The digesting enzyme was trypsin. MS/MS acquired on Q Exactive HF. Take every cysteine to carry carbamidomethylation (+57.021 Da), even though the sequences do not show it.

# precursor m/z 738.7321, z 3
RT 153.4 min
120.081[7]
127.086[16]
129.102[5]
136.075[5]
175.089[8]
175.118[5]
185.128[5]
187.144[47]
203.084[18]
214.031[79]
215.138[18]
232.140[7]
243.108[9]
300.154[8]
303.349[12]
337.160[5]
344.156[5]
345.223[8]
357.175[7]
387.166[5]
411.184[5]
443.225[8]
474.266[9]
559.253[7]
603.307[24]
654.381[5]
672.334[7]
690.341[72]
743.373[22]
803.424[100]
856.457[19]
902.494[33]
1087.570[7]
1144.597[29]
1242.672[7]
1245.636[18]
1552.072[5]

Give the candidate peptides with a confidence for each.
#1 AMLQDIAILTGGQVISEELGR - 99%

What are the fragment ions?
{"y7": 803.424, "y6": 690.341, "int. LT-CO": 187.144, "y8": 902.494, "y11": 1144.597, "y5": 603.307, "b7": 743.373, "b8": 856.457, "int. LT": 215.138, "y12": 1245.636, "b2": 203.084, "int. GGQ": 243.108, "y4": 474.266, "int. DIA": 300.154, "a2": 175.089, "y3": 345.223, "y2": 232.140, "int. LQD": 357.175, "y10": 1087.570, "b5": 559.253, "b6": 672.334, "int. TGGQ": 344.156, "y6-NH3++": 337.160, "y1": 175.118, "int. IA": 185.128}